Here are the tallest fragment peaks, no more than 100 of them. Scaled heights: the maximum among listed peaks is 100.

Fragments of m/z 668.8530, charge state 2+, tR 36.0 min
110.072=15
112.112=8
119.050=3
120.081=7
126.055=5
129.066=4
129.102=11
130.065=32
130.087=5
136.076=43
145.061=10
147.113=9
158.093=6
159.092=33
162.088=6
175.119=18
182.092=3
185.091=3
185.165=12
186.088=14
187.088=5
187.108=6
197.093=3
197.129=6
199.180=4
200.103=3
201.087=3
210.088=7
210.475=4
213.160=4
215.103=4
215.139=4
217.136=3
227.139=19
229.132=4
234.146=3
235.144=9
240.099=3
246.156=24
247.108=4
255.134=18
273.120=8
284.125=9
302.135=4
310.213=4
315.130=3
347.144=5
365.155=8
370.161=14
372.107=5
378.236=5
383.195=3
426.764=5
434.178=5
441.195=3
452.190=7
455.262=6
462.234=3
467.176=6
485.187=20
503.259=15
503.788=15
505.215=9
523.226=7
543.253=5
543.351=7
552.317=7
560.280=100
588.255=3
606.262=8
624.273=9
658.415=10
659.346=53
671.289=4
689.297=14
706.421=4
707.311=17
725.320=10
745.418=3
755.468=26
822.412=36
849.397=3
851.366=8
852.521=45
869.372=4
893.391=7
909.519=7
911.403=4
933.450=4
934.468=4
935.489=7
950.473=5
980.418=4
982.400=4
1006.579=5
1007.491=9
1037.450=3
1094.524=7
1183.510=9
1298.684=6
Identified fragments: y1 +K = 147.113, y6 = 658.415, y7 +P = 755.468, y7²⁺ = 378.236, y8 +P = 852.521, y8²⁺ = 426.764, b2 +(+26.02)-LD = 255.134, b3 +D = 370.161, b4 +D = 485.187, y1-H2O = 129.102, y1-NH3 = 130.087, y5-H2O = 543.351, b4-H2O = 467.176, a1 = 112.112, a2 = 227.139
Potential peptides:
1. (+26.02)-LDDDPPPSTLLK (confidence 0.85)
2. anything else (confidence 0.15)
Bond coverage: 6 of 11 | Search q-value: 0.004 | Organism: Homo sapiens | Measured neutral mass: 1335.691 Da | Residues the ladder does not order: L1-D2, P7-L11

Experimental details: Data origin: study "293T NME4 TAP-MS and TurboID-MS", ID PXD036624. Sample from Homo sapiens. HEK293T cells stably expressing NME4 fused to an SFB triple tag or to TurboID were used. Interacting proteins were identified by tandem affinity purification-MS or by proximity biotinylation-MS, with two runs each. Cleaved with trypsin. Instrument and fragmentation method: Q Exactive HF, HCD.